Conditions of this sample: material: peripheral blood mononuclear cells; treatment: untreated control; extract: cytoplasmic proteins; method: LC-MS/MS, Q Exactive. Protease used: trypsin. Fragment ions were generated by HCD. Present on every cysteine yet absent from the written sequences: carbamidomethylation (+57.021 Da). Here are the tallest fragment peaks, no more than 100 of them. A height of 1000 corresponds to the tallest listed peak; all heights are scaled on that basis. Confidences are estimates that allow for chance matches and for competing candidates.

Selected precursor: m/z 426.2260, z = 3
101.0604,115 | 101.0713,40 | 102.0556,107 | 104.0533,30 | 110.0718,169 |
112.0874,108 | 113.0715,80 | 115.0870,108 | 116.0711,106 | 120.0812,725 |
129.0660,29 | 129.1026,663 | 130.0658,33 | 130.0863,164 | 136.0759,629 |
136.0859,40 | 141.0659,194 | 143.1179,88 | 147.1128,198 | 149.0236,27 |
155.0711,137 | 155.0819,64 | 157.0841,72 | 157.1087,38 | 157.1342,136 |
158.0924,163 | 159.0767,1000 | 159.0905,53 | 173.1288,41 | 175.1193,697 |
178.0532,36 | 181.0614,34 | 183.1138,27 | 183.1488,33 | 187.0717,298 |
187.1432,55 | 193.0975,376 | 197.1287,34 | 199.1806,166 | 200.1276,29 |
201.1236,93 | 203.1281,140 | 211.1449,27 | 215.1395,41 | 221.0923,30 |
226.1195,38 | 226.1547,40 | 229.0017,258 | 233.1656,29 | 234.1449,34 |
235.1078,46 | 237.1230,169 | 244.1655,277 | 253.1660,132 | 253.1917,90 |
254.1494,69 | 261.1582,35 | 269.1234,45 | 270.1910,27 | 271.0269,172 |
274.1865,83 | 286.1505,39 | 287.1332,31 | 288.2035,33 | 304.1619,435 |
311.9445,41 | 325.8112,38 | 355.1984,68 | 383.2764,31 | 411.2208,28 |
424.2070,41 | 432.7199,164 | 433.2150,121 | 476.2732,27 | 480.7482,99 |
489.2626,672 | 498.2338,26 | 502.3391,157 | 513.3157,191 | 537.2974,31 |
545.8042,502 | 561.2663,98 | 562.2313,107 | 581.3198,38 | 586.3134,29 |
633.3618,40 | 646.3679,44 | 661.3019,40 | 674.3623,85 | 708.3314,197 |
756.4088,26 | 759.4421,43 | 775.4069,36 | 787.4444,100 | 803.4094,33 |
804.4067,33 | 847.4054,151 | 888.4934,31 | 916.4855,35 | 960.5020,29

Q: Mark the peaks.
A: 101.0713 imm Q | 102.0556 imm E | 112.0874 imm R-NH3 | 120.0812 imm F | 157.1087 y1-H2O | 158.0924 y1-NH3 | 159.0767 a2 | 175.1193 y1 | 187.0717 b2 | 270.1910 int. IR | 286.1505 y2-H2O | 287.1332 y2-NH3 | 304.1619 y2 | 383.2764 int. LIR | 424.2070 y6-NH3++ | 432.7199 y6++ | 480.7482 y7-NH3++ | 489.2626 y7++ | 545.8042 y8++ | 561.2663 y4 | 581.3198 y9++ | 708.3314 y5 | 847.4054 y6-NH3

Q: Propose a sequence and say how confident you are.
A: DALIRFQEER [secure]

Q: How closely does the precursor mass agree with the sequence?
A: -0.8 ppm, based on a calculated m/z of 426.2263.

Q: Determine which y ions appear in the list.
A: y1, y2, y4, y5, y6, y7, y8 and y9.